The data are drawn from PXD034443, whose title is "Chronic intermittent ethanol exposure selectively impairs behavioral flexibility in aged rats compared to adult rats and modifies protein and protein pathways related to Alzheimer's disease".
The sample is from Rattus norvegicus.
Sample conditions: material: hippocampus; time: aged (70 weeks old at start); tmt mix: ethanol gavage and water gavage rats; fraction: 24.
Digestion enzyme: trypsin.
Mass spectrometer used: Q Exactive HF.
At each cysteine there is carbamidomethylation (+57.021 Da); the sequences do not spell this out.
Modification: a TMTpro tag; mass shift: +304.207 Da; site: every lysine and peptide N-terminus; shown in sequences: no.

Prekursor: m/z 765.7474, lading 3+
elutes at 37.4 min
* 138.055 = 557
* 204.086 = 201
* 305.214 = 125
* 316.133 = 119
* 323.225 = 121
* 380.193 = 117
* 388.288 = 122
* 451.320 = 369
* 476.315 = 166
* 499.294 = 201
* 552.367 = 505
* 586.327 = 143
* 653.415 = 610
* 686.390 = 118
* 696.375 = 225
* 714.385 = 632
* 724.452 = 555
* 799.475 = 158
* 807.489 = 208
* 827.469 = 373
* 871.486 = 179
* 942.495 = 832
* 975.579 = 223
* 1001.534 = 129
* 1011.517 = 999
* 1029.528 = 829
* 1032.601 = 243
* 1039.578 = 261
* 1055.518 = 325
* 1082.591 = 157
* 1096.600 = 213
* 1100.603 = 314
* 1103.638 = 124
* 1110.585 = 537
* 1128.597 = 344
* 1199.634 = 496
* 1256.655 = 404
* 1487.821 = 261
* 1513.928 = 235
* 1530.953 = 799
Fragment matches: y1 +K (451.320); y2 +T (552.367); y3 +T (653.415); y4 +A (724.452); y5 +M[+15.9949] (871.486); y7 +PA (1039.578); y8 +G (1096.600); b2 +GH (499.294); b3 +S (586.327); b4 +Q (714.385); b5 +I (827.469); b6 +D (942.495); b7 +S (1029.528); b8 +V (1128.597); b9 +A (1199.634); b10 +G (1256.655); y5-64 (807.489); y7-64 (975.579); y8-64 (1032.601); y9-64 (1103.638); b4-18 (696.375); b7-18 (1011.517); b8-18 (1110.585); a4 (686.390); a5 (799.475); a7 (1001.534); a8 (1100.603); int. PAM[+15.9949] (316.133); intact tag (305.214)
Candidate: GHSQIDSVAGPAM[+15.9949]ATTK [99%]
Modified residues: oxidation on M13; Molecular formula: C85[13C]14H165N23[15N]4O32S; Calculated monoisotopic mass: 2294.2186 Da; Mass error: +0.8 ppm; Explained intensity: 77%; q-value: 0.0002; Measured neutral mass: 2294.220 Da; Order taken from the database: G1-H2, P11-A12